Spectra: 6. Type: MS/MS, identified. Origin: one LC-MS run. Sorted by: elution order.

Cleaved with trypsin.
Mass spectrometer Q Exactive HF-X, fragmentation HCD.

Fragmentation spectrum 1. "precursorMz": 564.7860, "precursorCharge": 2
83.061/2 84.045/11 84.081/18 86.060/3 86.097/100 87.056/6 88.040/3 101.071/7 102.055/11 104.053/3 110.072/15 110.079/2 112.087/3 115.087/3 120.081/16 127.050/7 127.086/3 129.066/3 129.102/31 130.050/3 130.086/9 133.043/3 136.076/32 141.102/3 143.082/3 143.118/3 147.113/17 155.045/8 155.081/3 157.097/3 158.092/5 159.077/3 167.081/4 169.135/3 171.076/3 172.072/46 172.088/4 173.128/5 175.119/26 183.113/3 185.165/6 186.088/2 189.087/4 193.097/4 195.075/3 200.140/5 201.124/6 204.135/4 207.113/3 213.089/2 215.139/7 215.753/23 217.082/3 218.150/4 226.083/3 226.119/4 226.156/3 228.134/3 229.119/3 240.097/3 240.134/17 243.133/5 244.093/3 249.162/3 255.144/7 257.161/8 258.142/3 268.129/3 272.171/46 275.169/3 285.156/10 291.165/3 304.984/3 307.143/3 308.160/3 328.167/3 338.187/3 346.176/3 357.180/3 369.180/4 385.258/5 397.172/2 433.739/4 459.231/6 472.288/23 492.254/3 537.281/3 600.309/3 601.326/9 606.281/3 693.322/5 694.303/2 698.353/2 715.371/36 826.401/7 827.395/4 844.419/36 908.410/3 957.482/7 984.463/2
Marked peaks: 175.12: y1, 272.17: y2, 385.26: y3, 472.29: y4, 601.33: y5, 715.37: y6, 844.42: y7, 172.07: b2, 285.16: b3, 158.09: y1-NH3, 255.14: y2-NH3, 698.35: y6-NH3, 826.40: y7-H2O, 827.40: y7-NH3, 155.05: b2-NH3, 268.13: b3-NH3, 397.17: b4-NH3, 257.16: a3, 173.13: internal SI-CO, 183.11: internal SI-H2O, 189.09: internal ES-CO, 200.14: internal NI-CO, 201.12: internal SI, 215.14: internal IE-CO, 217.08: internal ES, 226.08: internal EN-H2O, 228.13: internal NI, 243.13: internal IE, 244.09: internal EN, 84.05: imm. E-H2O, 86.10: imm. L/I, 87.06: imm. N, 102.06: imm. E, 112.09: imm. R-NH3
Best hit: GNIENESIPR
Est. probability: 0.99

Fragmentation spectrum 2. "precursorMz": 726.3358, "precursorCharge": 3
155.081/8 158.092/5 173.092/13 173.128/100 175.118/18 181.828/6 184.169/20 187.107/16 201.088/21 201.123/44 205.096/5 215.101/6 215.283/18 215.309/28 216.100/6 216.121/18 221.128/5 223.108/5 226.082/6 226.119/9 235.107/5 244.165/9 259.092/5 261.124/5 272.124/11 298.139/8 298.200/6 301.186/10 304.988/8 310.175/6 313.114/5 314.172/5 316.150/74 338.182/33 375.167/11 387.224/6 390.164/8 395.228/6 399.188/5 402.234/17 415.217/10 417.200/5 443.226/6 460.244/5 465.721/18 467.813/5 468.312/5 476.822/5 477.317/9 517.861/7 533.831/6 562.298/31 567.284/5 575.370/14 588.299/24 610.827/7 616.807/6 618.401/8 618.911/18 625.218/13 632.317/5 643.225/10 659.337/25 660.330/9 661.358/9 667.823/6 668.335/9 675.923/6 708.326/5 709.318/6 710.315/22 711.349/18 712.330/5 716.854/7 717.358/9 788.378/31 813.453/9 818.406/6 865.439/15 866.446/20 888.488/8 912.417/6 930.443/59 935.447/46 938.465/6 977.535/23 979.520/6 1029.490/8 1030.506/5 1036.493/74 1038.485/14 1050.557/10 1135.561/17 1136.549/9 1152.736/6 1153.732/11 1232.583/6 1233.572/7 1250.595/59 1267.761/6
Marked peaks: 567.28: y5, 417.20: y7++, 930.44: y8, 465.72: y8++, 632.32: y11++, 667.82: y12++, 711.35: y13++, 818.41: y15++, 226.08: b2, 313.11: b3, 643.23: b6, 912.42: y8-H2O, 625.22: b6-H2O
Best hit: [Gln->pyro-Glu]-QNSDNTLSASFVPHEEGPHK
Est. probability: 0.90

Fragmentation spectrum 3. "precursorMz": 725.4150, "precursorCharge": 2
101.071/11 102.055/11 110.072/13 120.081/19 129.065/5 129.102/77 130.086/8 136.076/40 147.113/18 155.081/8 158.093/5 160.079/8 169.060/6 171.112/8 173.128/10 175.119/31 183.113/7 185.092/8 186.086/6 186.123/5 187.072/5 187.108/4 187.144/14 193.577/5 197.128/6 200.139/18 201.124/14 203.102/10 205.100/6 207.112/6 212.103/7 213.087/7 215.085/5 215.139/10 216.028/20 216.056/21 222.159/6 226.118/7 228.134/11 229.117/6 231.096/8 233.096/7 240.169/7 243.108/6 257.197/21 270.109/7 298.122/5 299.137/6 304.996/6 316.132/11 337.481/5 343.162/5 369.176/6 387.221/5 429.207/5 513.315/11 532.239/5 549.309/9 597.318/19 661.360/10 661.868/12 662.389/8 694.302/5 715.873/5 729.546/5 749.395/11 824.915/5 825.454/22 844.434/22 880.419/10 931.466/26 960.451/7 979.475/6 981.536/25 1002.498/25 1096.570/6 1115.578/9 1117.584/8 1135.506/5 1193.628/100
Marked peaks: 175.12: y1, 549.31: y4, 662.39: y5, 825.45: y6, 981.54: y8, 1096.57: y9, 1193.63: y10, 597.32: y10++, 661.36: y11++, 257.20: b2, 158.09: y1-NH3, 240.17: b2-NH3, 369.18: internal PDGV, 532.24: internal PDGVY, 120.08: imm. F, 136.08: imm. Y
Best hit: KKPDGVYIFNLR
Est. probability: 0.99

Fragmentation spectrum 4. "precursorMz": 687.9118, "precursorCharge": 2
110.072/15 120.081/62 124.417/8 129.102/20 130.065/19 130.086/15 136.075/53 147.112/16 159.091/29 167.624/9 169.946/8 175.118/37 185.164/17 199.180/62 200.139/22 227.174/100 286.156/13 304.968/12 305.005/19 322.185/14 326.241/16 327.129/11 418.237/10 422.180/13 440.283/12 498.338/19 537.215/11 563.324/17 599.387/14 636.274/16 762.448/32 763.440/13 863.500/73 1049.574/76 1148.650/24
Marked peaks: 175.12: y1, 498.34: y4, 599.39: y5, 762.45: y6, 863.50: y7, 1049.57: y8, 1148.65: y9, 227.17: b2, 326.24: b3, 199.18: a2, 286.16: internal VW, 136.08: imm. Y, 159.09: imm. W
Best hit: LLVWTYTPLLR
Est. probability: 0.99

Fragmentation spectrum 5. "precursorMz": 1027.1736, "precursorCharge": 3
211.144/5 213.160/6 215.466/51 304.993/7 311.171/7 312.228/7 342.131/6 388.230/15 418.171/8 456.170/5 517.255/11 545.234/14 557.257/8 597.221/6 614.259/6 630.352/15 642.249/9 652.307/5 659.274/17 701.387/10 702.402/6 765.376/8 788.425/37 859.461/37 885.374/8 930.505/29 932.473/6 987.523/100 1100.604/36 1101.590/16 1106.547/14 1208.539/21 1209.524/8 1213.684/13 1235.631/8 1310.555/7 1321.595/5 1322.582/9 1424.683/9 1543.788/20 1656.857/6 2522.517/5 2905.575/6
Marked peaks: 388.23: y4, 630.35: y6, 701.39: y7, 788.43: y8, 859.46: y9, 930.51: y10, 987.52: y11, 1100.60: y12, 1213.68: y13, 1656.86: y17, 545.23: b5, 659.27: b6, 885.37: b8, 1310.56: b12, 642.25: b6-NH3, 213.16: internal VI, 311.17: internal VNP, 342.13: internal PED, 456.17: internal NPED
Best hit: GSDWVNPEDPNVIAENELLGAASAIEAAAR
Est. probability: 0.90

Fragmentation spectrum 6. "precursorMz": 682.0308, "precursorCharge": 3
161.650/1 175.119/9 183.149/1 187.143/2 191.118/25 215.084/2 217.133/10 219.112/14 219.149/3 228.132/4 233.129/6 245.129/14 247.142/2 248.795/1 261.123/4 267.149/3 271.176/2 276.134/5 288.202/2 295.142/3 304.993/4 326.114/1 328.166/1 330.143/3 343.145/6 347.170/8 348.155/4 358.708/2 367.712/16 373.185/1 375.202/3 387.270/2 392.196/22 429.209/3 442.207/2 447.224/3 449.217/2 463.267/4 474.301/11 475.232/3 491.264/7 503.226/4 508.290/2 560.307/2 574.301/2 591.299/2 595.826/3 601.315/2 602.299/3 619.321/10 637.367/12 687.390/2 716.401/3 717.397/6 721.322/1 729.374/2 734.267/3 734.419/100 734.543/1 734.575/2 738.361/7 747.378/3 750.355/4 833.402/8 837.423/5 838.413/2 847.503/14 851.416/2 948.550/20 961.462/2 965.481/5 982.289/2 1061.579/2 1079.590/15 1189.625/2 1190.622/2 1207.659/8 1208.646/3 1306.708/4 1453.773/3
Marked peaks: 175.12: y1, 288.20: y2, 387.27: y3, 474.30: y4, 637.37: y5, 734.42: y6, 367.71: y6++, 847.50: y7, 948.55: y8, 1079.59: y9, 1207.66: y10, 1306.71: y11, 1453.77: y12, 219.11: b2, 347.17: b3, 591.30: b5, 738.36: b6, 837.42: b7, 965.48: b8, 271.18: y2-NH3, 716.40: y6-H2O, 717.40: y6-NH3, 358.71: y6-H2O++, 1061.58: y9-H2O, 1189.63: y10-H2O, 1190.62: y10-NH3, 330.14: b3-NH3, 191.12: a2, 217.13: internal PF-CO, 219.15: internal FV-CO, 228.13: internal VQ, 233.13: internal PY-CO, 245.13: internal PF, 247.14: internal FV, 261.12: internal PY, 267.15: internal FF-CO, 276.13: internal FQ, 295.14: internal FF, 348.16: internal PYS, 373.19: internal FQP, 375.20: internal FVQ, 392.20: internal PFF, 447.22: internal PYSV, 491.26: internal PFFV, 560.31: internal PYSVI, 619.32: internal PFFVQ
Best hit: AFQPFFVQMTLPYSVIR
Est. probability: 0.99